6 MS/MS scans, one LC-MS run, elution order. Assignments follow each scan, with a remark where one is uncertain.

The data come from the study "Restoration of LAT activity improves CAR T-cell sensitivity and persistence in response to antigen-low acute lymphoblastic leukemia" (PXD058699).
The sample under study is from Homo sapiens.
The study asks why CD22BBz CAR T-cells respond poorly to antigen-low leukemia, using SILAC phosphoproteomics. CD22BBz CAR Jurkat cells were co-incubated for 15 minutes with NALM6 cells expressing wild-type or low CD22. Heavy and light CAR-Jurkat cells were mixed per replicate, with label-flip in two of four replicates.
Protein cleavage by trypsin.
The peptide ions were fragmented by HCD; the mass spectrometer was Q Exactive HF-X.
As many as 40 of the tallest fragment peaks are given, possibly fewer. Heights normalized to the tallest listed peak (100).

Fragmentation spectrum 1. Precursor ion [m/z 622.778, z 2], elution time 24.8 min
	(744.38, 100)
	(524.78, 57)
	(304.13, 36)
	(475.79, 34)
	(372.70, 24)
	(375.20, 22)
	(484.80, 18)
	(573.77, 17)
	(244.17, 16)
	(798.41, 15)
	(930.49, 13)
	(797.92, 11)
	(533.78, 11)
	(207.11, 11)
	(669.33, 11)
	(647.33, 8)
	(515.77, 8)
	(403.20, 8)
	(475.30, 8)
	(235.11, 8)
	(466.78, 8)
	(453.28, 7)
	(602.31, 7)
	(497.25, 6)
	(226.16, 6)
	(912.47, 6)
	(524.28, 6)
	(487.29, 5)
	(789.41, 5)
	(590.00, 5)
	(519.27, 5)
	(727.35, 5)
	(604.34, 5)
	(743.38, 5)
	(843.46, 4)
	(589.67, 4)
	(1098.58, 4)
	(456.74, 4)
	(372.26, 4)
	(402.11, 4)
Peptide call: AYS(ph)VPGAGGHSR(+6), more likely than not
Assigned peaks: a2 at 207.11, b2 at 235.11, b3-H3PO4 at 304.13, y8^2+ at 372.70, b3 at 402.11, b4-H3PO4 at 403.20, y10-H3PO4^2+ at 456.74, y5 at 519.27, y7 at 647.33, y8-NH3 at 727.35, y8 at 744.38, y9 at 843.46, y10-H3PO4 at 912.47

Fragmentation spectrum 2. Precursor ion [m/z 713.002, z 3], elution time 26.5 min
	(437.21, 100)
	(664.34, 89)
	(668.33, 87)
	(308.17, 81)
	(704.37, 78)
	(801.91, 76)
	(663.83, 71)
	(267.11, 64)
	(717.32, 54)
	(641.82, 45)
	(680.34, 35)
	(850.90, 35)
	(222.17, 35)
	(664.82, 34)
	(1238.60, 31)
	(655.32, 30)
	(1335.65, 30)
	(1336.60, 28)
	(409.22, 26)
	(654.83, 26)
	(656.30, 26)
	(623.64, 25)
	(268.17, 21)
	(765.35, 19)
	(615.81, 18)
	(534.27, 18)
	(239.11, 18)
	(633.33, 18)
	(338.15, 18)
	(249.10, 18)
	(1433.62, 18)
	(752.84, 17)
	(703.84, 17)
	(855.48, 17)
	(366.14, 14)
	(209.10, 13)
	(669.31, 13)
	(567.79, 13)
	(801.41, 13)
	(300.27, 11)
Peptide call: VAHEPVAPPEDK(+4)ES(ph)ESEAK(+4), about even; or VAHEPVAPPEDK(+4)ESES(ph)EAK(+4), less likely
The site of the modification is ambiguous.
Assigned peaks (best match): int. AH at 209.10, y2 at 222.17, int. HE-CO at 239.11, int. HE-H2O at 249.10, int. HE at 267.11, int. PVA at 268.17, b3 at 308.17, int. AHE at 338.15, a4 at 409.22, b4 at 437.21, b5 at 534.27, b6 at 633.33, y17^3+ at 656.30, y12-H3PO4^2+ at 668.33, precursor-H3PO4^3+ at 680.34, y13-H3PO4^2+ at 703.84, b7 at 704.37, y12^2+ at 717.32, y13^2+ at 752.84, y7-H3PO4 at 765.35, y15-H3PO4^2+ at 801.91, y15^2+ at 850.90, y11-H3PO4 at 1238.60, y12-H3PO4 at 1335.65, y11 at 1336.60, y12 at 1433.62

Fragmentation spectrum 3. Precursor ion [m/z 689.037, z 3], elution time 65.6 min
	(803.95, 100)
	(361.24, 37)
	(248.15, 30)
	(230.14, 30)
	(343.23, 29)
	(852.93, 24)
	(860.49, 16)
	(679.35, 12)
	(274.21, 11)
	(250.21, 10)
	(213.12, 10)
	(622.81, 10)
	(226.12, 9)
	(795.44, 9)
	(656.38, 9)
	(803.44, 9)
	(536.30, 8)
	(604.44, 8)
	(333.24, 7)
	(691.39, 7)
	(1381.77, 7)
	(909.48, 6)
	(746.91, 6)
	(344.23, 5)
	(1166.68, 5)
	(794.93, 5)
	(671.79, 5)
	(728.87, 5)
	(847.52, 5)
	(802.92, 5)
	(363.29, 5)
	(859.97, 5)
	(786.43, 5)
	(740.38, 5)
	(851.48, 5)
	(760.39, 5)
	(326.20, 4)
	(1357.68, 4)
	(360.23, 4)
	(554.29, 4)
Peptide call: DK(+4)LPQSQLS(ph)HQDLQLVK(+4), more likely than not; or DK(+4)LPQS(ph)QLSHQDLQLVK(+4), less likely
The site of the modification is ambiguous.
Assigned peaks (best match): int. PQ at 226.12, b2-H2O at 230.14, b2 at 248.15, y2 at 250.21, a3 at 333.24, b3-H2O at 343.23, y6^2+ at 360.23, b3 at 361.24, y3 at 363.29, int. PQSQL at 554.29, y5 at 604.44, precursor-H3PO4^3+ at 656.38, y12-H3PO4^2+ at 691.39, y12^2+ at 740.38, b14-H3PO4^2+ at 802.92, y14-H3PO4^2+ at 803.95, y7 at 847.52, y14^2+ at 852.93, y15-H3PO4^2+ at 860.49, y15^2+ at 909.48, y10-H3PO4 at 1166.68, y12-H3PO4 at 1381.77

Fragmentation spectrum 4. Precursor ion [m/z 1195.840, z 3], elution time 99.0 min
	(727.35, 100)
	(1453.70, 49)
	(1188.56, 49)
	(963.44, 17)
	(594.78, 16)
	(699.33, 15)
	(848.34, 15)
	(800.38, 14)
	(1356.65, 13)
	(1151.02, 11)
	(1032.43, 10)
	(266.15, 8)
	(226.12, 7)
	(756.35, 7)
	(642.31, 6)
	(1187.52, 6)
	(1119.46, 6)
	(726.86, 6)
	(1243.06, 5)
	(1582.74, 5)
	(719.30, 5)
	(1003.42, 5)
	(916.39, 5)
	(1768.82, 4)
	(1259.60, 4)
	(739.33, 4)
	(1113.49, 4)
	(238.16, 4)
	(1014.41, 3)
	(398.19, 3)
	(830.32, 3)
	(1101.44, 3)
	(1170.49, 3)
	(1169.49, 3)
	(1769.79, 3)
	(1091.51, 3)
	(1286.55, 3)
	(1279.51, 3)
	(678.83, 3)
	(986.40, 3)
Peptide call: QASTGS(ph)ELC(cam)SPSPGSGSFGEEPPAPQYTGPFC(cam)GR(+6), less likely; or QAS(ph)TGSELC(cam)SPSPGSGSFGEEPPAPQYTGPFC(cam)GR(+6), less likely; or QAST(ph)GSELC(cam)SPSPGSGSFGEEPPAPQYTGPFC(cam)GR(+6), less likely; or QASTGSELC(cam)S(ph)PSPGSGSFGEEPPAPQYTGPFC(cam)GR(+6), less likely
The site of the modification is ambiguous.
Assigned peaks (best match): int. PQ at 226.12, y2 at 238.16, int. PPA at 266.15, y3 at 398.19, y10^2+ at 594.78, y5 at 642.31, y12^2+ at 678.83, y6 at 699.33, y13^2+ at 727.35, b8-H3PO4 at 756.35, y7 at 800.38, b9-H3PO4 at 916.39, y8 at 963.44, b10-H3PO4 at 1003.42, y9 at 1091.51, y22^2+ at 1151.02, y10 at 1188.56, y24^2+ at 1243.06, y11 at 1259.60, y12 at 1356.65, y13 at 1453.70, y14 at 1582.74

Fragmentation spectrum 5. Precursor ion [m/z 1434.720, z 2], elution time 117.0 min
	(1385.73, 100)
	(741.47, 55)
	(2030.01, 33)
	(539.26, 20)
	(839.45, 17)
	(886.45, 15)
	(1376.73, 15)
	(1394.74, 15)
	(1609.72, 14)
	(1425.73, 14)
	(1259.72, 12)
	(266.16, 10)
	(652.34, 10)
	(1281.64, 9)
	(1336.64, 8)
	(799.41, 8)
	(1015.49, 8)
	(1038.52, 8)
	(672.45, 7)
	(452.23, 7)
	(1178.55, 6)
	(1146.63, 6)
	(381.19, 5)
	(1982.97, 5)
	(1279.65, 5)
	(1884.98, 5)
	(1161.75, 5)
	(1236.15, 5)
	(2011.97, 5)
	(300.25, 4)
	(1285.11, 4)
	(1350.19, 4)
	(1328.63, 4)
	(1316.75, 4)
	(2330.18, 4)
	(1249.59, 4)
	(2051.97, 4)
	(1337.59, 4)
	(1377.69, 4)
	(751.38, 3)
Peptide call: VLSPLR(+6)S(ph)PPLIGSESAYESFLSADDK(+4), almost certain
Elemental formula: C118[13C]6H193[2H]4N30O45P
Matched intensity: 85%
Assigned peaks: y2 at 266.16, y3 at 381.19, y4 at 452.23, y5 at 539.26, y6 at 652.34, b6 at 672.45, b7-H3PO4 at 741.47, y7 at 799.41, b7 at 839.45, y8 at 886.45, y9 at 1015.49, b10 at 1146.63, b11-H3PO4 at 1161.75, y10 at 1178.55, y23-H3PO4^2+ at 1236.15, y11 at 1249.59, b11 at 1259.72, y24-H3PO4^2+ at 1279.65, y23^2+ at 1285.11, b12 at 1316.75, y24^2+ at 1328.63, y12 at 1336.64, precursor-H3PO4^2+ at 1385.73, precursor-H2O^2+ at 1425.73, y15 at 1609.72, b18-H3PO4 at 1884.98, b18 at 1982.97, y19-H2O at 2011.97, y19 at 2030.01, b21 at 2330.18

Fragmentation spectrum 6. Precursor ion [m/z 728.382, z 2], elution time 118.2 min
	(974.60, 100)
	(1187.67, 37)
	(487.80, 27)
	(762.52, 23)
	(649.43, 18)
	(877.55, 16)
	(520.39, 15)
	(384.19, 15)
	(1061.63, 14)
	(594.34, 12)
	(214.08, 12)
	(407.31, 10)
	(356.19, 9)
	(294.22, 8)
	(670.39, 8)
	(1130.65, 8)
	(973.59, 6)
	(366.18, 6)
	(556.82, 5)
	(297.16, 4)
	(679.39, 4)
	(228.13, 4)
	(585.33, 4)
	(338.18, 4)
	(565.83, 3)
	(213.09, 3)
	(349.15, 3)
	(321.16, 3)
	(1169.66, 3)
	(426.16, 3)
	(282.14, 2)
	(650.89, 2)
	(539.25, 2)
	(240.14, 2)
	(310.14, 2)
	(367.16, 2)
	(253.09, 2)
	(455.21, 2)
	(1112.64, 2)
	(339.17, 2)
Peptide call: GLGS(ph)SPDLELLLR(+6), almost certain
Elemental formula: C54[13C]6H105N16O23P
Matched intensity: 80%
Assigned peaks: int. PD at 213.09, b3 at 228.13, y2 at 294.22, b4-H3PO4 at 297.16, b5-H3PO4 at 384.19, y3 at 407.31, int. PDLE at 455.21, y8^2+ at 487.80, y4 at 520.39, y10-H3PO4^2+ at 565.83, y11-H3PO4^2+ at 594.34, y5 at 649.43, y12-H3PO4^2+ at 650.89, precursor-H3PO4^2+ at 679.39, y6 at 762.52, y7 at 877.55, y8 at 974.60, y9 at 1061.63, y10-H3PO4 at 1130.65, y11-H3PO4 at 1187.67